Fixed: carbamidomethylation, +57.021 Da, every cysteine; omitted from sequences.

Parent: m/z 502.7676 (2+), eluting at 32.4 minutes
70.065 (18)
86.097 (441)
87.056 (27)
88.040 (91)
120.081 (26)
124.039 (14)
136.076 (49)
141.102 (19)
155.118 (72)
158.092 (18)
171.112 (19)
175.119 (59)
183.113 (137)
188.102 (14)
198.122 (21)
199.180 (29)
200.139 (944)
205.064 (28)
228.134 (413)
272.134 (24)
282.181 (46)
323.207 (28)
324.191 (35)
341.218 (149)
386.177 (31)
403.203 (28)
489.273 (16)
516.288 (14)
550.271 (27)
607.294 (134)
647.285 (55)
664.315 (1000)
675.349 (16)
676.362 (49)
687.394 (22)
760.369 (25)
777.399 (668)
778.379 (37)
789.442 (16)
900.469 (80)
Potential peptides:
- NLIGGFNNR	0.99
Modifications: none; Precursor mass error: +0.7 ppm; Matched intensity: 84%; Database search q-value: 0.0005; Precursor neutral mass: 1003.521 Da; Order taken from the database: N1-L2
Ion assignments:
- 175.119: y1
- 403.203: y3
- 550.271: y4
- 607.294: y5
- 664.315: y6
- 777.399: y7
- 228.134: b2
- 341.218: b3
- 158.092: y1-NH3
- 272.134: y2-NH3
- 386.177: y3-NH3
- 647.285: y6-NH3
- 760.369: y7-NH3
- 323.207: b3-H2O
- 324.191: b3-NH3
- 87.056: a1
- 200.139: a2
- 171.112: IG internal
- 86.097: Imm-L/I
- 120.081: Imm-F

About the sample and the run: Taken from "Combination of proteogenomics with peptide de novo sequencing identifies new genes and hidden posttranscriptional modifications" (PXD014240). The specimen is from Sordaria macrospora. Recorded for this sample: strain: R19027 (wild type); genotype: wild type; genome: PRJNA391581; material: mycelium; time: 7 days; medium: BMM liquid medium; method: trypsin digestion, pH 8. Protein cleavage by trypsin.